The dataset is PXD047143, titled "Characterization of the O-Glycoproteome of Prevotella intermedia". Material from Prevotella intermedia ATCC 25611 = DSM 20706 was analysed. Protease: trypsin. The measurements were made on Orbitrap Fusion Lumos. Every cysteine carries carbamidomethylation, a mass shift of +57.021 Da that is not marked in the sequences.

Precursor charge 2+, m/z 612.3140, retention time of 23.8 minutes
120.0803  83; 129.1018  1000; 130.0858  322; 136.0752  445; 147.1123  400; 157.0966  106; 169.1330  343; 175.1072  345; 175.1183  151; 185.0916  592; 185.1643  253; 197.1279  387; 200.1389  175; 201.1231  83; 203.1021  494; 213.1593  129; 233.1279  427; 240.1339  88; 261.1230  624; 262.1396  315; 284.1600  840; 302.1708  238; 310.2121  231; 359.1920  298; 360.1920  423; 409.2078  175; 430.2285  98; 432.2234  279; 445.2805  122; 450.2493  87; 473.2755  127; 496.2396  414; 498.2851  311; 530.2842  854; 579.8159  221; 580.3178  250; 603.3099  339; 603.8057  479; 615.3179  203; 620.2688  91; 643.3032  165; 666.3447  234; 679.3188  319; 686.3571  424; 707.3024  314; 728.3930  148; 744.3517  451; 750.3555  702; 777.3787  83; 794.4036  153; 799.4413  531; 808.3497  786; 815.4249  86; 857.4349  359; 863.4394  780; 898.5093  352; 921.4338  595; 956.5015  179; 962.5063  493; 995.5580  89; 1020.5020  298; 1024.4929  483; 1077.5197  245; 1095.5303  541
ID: KATEQGISFDK
How sure: firm
Also possible: none
Mods: none
Mass error: -4.8 ppm
Matched intensity: 31%
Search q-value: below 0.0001
Order not fixed by the main ion series: T3-E4, G6-I7
Fragment annotation:
mz,ion
120.0803,F immonium
129.1018,y1-H2O
130.0858,y1-NH3
147.1123,y1
200.1389,b2
262.1396,y2
284.1600,b3-NH3
409.2078,y3
430.2285,b4
496.2396,y4
603.3099,p-H2O^2+
603.8057,p-NH3^2+
666.3447,y6
728.3930,b7
777.3787,y7-NH3
794.4036,y7
815.4249,b8
1024.4929,y9
1077.5197,b10
1095.5303,y10
Probably mixed in: YPVLANDM[Oxidation]KR, 2+, precursor 611.81. Ions: y1 175.1183, b2 261.1230, b3 360.1920, y3 450.2493, b4 473.2755, y5 679.3188, y6 750.3555, y7 863.4394, y8 962.5063